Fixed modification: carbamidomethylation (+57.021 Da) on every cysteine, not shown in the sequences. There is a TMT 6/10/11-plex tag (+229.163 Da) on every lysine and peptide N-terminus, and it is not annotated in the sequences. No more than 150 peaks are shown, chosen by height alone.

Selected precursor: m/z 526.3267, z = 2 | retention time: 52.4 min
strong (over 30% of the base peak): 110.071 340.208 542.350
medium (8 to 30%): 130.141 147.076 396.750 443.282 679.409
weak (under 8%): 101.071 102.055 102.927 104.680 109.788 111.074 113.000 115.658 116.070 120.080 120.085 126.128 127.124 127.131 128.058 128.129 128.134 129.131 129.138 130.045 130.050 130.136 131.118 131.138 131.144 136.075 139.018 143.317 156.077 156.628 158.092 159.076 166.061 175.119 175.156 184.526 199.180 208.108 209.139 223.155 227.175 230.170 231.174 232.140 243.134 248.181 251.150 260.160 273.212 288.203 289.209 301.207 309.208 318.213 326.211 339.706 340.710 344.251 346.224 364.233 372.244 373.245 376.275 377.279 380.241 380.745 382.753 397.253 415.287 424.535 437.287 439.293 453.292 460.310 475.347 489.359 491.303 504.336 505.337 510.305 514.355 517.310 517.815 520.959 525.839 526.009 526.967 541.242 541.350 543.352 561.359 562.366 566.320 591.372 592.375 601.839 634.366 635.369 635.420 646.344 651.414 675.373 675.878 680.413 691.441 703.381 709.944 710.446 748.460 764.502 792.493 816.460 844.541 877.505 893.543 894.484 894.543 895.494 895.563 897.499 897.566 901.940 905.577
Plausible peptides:
1) AAAVHLLQ	99%
Share of listed intensity explained: 83% | Taxon: Felis catus | Stretches of unproven order: none
Ions assigned:
101.071 imm(Q)
110.071 imm(H)
111.074 imm(H) isotope
126.128 reporter ion
127.124 reporter ion
127.131 reporter ion
128.129 reporter ion
128.134 reporter ion
129.131 reporter ion
129.138 reporter ion
130.136 reporter ion
130.141 reporter ion
131.138 reporter ion
131.144 reporter ion
147.076 y1
199.180 int LL-CO
223.155 int HL-CO
227.175 int LL
230.170 cleaved tag
231.174 cleaved tag isotope
243.134 y2-NH3
251.150 int HL
260.160 y2
273.212 a1
301.207 b1
340.208 b5^2
340.710 b5^2 isotope
344.251 a2
364.233 int HLL
372.244 b2
373.245 b2 isotope
396.750 b6^2
397.253 b6^2 isotope
415.287 a3
443.282 b3
453.292 b7^2
510.305 y4
514.355 a4
517.815 precursor-NH3^2
542.350 b4
543.352 b4 isotope
651.414 a5
679.409 b5
680.413 b5 isotope
764.502 a6
792.493 b6
905.577 b7

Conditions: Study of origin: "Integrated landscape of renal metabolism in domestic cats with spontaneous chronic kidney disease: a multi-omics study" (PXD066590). Sample origin: Felis catus. Experimental condition: material: kidney medulla. Proteolysis was carried out with trypsin. Recorded on Orbitrap Fusion Lumos.